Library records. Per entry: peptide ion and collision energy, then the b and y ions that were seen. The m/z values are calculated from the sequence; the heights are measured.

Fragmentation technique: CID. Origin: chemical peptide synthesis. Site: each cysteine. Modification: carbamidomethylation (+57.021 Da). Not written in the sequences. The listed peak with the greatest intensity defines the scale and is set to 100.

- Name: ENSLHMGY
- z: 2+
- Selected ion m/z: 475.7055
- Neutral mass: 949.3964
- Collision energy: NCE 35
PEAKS
182.0812:73 "y1"
239.1026:53 "y2"
244.0928:5 "b2"
331.1248:3 "b3"
354.1627:15 "y6 2+"
370.1431:53 "y3"
385.1685:4 "b7 2+"
411.1842:5 "y7 2+"
444.2089:13 "b4"
507.2020:100 "y4"
581.2678:5 "b5"
620.2861:21 "y5"
707.3181:40 "y6"
712.3083:4 "b6"
769.3298:12 "b7"
821.3610:1 "y7"
//

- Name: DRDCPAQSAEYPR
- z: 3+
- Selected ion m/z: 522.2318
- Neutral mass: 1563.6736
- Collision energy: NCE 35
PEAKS
175.1190:1 "y1"
272.1353:14 "b2"
318.1610:6 "y5 2+"
322.6265:9 "b5 2+"
358.1451:86 "b6 2+"
361.6770:20 "y6 2+"
422.1743:93 "b7 2+"
425.7063:23 "y7 2+"
435.2350:39 "y3"
465.6903:41 "b8 2+"
501.2089:100 "b9 2+"
509.7513:13 "y9 2+"
547.1929:14 "b4"
564.2776:93 "y4"
565.7302:54 "b10 2+"
635.3148:43 "y5"
647.2800:15 "y11 2+"
695.7883:1 "b12 2+"
715.2828:18 "b6"
722.3468:68 "y6"
843.3414:13 "b7"
850.4053:26 "y7"
930.3734:3 "b8"
1001.4105:1 "b9"
//

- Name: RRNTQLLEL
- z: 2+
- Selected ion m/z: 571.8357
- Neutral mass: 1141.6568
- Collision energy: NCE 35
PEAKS
261.1445:3 "y2"
264.6537:1 "b4 2+"
313.2095:6 "b2"
328.6830:8 "b5 2+"
374.2286:1 "y3"
385.2250:20 "b6 2+"
427.2524:16 "b3"
441.7670:28 "b7 2+"
493.7851:2 "y8 2+"
506.2883:100 "b8 2+"
528.3001:2 "b4"
656.3587:1 "b5"
769.4427:2 "b6"
830.4618:1 "y7"
882.5268:2 "b7"
986.5629:2 "y8"
//

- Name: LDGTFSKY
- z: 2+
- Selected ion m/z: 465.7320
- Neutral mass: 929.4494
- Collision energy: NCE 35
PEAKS
182.0812:4 "y1"
229.1183:9 "b2"
310.1761:1 "y2"
351.6765:100 "y6 2+"
387.1874:2 "b4"
397.2082:3 "y3"
409.1900:2 "y7 2+"
544.2766:8 "y4"
645.3243:1 "y5"
702.3457:20 "y6"
749.3828:5 "b7"
817.3727:3 "y7"
//

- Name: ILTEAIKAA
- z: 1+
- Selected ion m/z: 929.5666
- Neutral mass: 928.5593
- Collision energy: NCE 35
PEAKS
289.1870:2 "y3"
402.2711:3 "y4"
473.3082:2 "y5"
528.3028:30 "b5"
602.3508:1 "y6"
641.3868:31 "b6"
703.3985:4 "y7"
769.4818:12 "b7"
840.5189:100 "b8"
//

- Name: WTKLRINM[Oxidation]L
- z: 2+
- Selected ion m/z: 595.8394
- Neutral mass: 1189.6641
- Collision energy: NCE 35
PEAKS
279.1373:13 "y2"
288.1343:22 "b2"
393.1802:13 "y3"
416.2292:9 "b3"
452.2758:100 "y7 2+"
456.7743:9 "b7 2+"
502.7997:39 "y8 2+"
506.2643:9 "y4"
529.3133:22 "b4"
530.2921:52 "b8 2+"
662.3654:43 "y5"
685.4144:22 "b5"
775.4495:91 "y6"
798.4985:22 "b6"
903.5444:70 "y7"
912.5414:22 "b7"
1004.5921:17 "y8"
//

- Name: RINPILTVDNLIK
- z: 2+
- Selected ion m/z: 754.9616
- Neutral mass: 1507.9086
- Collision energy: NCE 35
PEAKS
260.1969:10 "y2"
270.1924:1 "b2"
373.2809:4 "y3"
384.2354:9 "b3"
404.7556:4 "b7 2+"
454.2898:2 "b8 2+"
481.2881:2 "b4"
487.3239:46 "y4"
511.8033:2 "b9 2+"
568.8248:19 "b10 2+"
594.3722:24 "b5"
602.3508:13 "y5"
620.3690:2 "y11 2+"
625.3668:100 "b11 2+"
681.9088:2 "b12 2+"
701.4192:8 "y6"
707.4563:54 "b6"
802.4669:16 "y7"
808.5040:24 "b7"
907.5724:23 "b8"
915.5510:8 "y8"
1022.5993:99 "b9"
1125.6877:8 "y10"
1136.6422:47 "b10"
1239.7307:2 "y11"
1249.7263:62 "b11"
1352.8148:4 "y12"
1362.8103:49 "b12"
//

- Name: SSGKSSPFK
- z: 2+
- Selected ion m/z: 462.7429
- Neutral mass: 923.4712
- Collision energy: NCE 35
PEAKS
147.1128:26 "y1"
175.0713:13 "b2"
180.5975:1 "b4 2+"
283.1526:2 "y5 2+"
294.1812:13 "y2"
316.1559:4 "b7 2+"
347.2001:11 "y6 2+"
360.1878:9 "b4"
375.7109:100 "y7 2+"
389.6901:2 "b8 2+"
391.2340:30 "y3"
419.2269:87 "y8 2+"
447.2198:26 "b5"
478.2660:19 "y4"
534.2518:17 "b6"
565.2980:100 "y5"
631.3046:7 "b7"
693.3930:11 "y6"
750.4145:58 "y7"
778.3730:49 "b8"
837.4465:3 "y8"
//

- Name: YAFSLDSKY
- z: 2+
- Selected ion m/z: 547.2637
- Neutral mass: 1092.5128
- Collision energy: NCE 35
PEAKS
182.0812:16 "y1"
235.1077:42 "b2"
310.1761:4 "y2"
313.1632:2 "y5 2+"
382.1761:14 "b3"
397.2082:18 "y3"
430.2134:16 "y7 2+"
456.7267:11 "b8 2+"
465.7320:1 "y8 2+"
469.2082:8 "b4"
512.2351:32 "y4"
582.2922:9 "b5"
625.3192:21 "y5"
697.3192:11 "b6"
712.3512:48 "y6"
784.3512:6 "b7"
859.4196:100 "y7"
912.4462:42 "b8"
930.4567:8 "y8"
//